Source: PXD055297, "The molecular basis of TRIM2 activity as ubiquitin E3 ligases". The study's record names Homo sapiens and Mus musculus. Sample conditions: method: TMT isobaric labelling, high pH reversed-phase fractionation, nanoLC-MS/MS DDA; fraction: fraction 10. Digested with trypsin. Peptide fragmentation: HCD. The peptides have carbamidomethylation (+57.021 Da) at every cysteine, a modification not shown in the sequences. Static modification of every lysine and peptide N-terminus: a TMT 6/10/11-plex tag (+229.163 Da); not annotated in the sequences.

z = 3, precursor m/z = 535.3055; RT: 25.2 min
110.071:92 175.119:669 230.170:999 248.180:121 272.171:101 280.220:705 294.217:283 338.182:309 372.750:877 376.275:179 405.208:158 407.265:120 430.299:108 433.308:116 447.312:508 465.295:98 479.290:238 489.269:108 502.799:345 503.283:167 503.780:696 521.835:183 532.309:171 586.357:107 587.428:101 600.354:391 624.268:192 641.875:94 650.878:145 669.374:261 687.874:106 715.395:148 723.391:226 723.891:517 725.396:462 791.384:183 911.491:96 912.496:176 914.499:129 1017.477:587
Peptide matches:
- KPEGSLETER 99%
Modified residues: only the fixed ones
Precursor error: -2.2 ppm
Matched intensity: 37%
Bond coverage: 6 of 9
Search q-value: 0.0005
From protein: Paralemmin-3 (Palm3, A2TJV2)
Location: 499-508
Organism: Mus musculus
Precursor neutral mass: 1602.895 Da
Order not shown by the fragments: P2-E3, G4-S5, L6-E7
Ion assignments:
- 175.119: y1
- 405.208: y3
- 791.384: y7
- 1017.477: y9
- 587.428: b1
- 294.217: b1^2+
- 407.265: b3^2+
- 479.290: b5^2+
- 600.354: b7^2+
- 650.878: b8^2+
- 715.395: b9^2+
- 641.875: b8-18^2+
- 230.170: cleaved tag